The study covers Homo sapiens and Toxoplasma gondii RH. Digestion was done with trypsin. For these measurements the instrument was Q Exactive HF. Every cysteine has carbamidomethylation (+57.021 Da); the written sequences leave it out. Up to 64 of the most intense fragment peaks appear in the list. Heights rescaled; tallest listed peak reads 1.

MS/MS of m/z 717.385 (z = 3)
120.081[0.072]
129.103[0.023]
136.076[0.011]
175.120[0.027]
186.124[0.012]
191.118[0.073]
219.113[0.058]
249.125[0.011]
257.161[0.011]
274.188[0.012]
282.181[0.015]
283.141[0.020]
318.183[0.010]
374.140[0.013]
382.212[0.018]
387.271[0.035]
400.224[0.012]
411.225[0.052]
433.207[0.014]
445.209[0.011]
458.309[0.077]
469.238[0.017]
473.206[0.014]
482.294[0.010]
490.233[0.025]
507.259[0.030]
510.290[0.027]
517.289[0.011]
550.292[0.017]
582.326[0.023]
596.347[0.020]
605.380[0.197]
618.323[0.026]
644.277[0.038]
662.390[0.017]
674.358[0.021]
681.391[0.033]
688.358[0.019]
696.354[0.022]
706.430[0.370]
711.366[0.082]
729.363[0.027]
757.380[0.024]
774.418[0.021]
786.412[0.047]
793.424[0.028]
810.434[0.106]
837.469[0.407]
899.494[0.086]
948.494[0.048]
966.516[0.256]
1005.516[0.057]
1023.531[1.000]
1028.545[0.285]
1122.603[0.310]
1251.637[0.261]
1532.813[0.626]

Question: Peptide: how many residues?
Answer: Residue count: 20.

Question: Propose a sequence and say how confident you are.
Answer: AFVDGKPAIEVGEMTFALVR 99%

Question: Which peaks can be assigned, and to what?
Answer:
m/z 1023.531: y(9)
m/z 1532.813: y(14)
m/z 837.469: y(7)
m/z 706.430: y(6)
m/z 1122.603: y(10)
m/z 1028.545: b(10)
m/z 1251.637: y(11)
m/z 966.516: y(8)
m/z 605.380: y(5)
m/z 899.494: b(9)
m/z 458.309: y(4)
m/z 191.118: a(2)
m/z 120.081: Imm-F
m/z 219.113: b(2)
m/z 1005.516: y(9)-18
m/z 411.225: internal-PAIE
m/z 948.494: y(8)-18
m/z 786.412: b(8)
m/z 387.271: y(3)
m/z 175.120: y(1)
m/z 510.290: internal-PAIEV
m/z 618.323: b(6)
m/z 490.233: b(5)
m/z 674.358: y(12)-17^2+
m/z 282.181: internal-PAI
m/z 433.207: b(4)
m/z 274.188: y(2)
m/z 186.124: internal-GK
m/z 257.161: y(2)-17
m/z 249.125: internal-TF
m/z 318.183: b(3)

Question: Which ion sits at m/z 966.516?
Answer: Ion: y(8). m/z: 966.516. Corresponds to the last 8 residues (EMTFALVR), charge 1+.